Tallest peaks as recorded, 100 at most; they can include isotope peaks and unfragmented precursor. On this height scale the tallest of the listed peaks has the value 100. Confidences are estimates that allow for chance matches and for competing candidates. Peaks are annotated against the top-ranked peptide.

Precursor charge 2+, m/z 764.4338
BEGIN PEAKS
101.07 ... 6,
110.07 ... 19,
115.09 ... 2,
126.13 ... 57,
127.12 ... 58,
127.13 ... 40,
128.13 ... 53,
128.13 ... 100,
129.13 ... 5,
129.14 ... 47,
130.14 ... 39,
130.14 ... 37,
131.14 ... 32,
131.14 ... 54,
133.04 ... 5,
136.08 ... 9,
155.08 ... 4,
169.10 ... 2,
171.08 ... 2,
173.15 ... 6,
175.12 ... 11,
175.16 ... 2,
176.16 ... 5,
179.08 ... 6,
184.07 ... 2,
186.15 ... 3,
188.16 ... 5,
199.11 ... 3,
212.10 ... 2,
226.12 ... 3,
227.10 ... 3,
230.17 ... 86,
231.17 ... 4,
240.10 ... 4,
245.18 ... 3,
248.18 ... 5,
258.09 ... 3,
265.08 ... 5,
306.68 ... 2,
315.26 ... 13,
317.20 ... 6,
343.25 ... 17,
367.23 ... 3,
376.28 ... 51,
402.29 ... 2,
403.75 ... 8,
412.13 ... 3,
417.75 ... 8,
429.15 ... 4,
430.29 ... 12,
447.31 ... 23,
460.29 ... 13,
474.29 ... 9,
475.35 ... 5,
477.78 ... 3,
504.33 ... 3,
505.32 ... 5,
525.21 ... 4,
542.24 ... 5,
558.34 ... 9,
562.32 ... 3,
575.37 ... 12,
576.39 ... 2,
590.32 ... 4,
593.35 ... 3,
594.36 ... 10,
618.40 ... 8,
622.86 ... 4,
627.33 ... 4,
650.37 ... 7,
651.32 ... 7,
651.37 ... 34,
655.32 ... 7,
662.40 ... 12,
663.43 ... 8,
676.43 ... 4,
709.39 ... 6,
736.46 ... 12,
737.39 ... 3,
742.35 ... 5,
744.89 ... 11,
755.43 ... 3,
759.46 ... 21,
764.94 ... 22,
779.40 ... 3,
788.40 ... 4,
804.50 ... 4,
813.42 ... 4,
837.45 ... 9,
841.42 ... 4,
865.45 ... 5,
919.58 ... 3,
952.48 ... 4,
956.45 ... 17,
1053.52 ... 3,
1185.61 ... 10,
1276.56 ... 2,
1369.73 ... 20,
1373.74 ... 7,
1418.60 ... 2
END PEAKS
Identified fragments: y1 (376.28) | y2 (475.35) | y3 (576.39) | y4 (663.43) | y8 (1185.61) | b1 (343.25) | b2 (430.29) | b3 (590.32) | b4 (737.39) | b5 (865.45) | b6 (952.48) | b7 (1053.52) | a1 (315.26) | a2 (402.29) | a3 (562.32) | a4 (709.39) | a5 (837.45) | parent-H2O²⁺ (755.43) | Imm-Q (101.07) | Imm-C(cam) (133.04) | cleaved tag (230.17) | reporter (126.13) | reporter (127.12) | reporter (127.13) | reporter (128.13) | reporter (128.13) | reporter (129.13) | reporter (129.14) | reporter (130.14) | reporter (130.14) | reporter (131.14) | reporter (131.14) | cleaved tag 13C (231.17)
Candidate: (+229.16)-ISC(+57.02)FQSTVK(+229.16) (prob. 0.99)
Mods: a TMT 6/10/11-plex tag on the N-terminus, carbamidomethylation on C3 and a TMT 6/10/11-plex tag on K9 | Monoisotopic mass: 1526.8532 Da | Error: -0.1 ppm | Share of listed intensity explained: 62% | Backbone bonds with an ion: 8 of 8 | Protein match: WD repeat-containing protein 41 (WDR41, Q9HAD4) | Position in protein: 129-137 | Measured neutral mass: 1526.853 Da | Stretches of unproven order: none

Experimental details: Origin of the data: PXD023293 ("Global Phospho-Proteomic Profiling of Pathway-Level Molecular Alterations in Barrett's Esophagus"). Species of origin: Homo sapiens. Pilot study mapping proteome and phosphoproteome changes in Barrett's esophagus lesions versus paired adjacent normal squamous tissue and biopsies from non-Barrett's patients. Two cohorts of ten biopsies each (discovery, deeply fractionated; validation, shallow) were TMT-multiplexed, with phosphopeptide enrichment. The sample was digested using trypsin. Mass spectrometer used: Q Exactive HF-X. Fragments with a clear isotope pattern were recalculated as singly charged ions.